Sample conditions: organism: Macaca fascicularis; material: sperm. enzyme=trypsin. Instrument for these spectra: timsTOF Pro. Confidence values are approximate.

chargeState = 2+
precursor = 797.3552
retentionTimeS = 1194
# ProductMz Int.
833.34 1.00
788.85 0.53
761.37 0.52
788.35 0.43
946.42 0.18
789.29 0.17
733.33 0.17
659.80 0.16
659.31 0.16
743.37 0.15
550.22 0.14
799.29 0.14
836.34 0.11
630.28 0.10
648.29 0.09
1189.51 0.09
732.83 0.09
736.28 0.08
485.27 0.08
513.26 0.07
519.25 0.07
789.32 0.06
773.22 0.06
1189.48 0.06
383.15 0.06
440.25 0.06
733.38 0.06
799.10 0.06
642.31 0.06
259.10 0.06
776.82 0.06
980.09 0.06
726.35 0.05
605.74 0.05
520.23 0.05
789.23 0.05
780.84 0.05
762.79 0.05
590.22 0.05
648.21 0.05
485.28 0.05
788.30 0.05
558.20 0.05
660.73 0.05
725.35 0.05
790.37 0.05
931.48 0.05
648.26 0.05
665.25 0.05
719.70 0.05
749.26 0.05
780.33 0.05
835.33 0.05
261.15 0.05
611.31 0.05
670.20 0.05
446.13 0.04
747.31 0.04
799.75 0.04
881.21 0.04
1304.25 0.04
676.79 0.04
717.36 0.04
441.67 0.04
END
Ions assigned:
y2	261.15
y4	550.22
y5	665.25
y6	736.28
y7	833.34
y8	946.42
y10	1189.51
y11^2	659.31
y12^2	732.83
b4	520.23
b5	648.29
b6	761.37
y5-17	648.21
b2-18	259.10
b5-18	630.28
b6-18	743.37
a6	733.38
p-18^2	788.35
p-17^2	788.85
KDQL internal	485.27
y11^2 M+1	659.80
Proposed peptide: EFKDQLPADEC(cam)NK
Match confidence: 99%
Close rivals: nothing close
Precursor error: -11.4 ppm
Explained intensity: 61%
Measured neutral mass: 1592.696 Da
Cleavage: one end was not made by the enzyme
Stretches of unproven order: E10-C11, N12-K13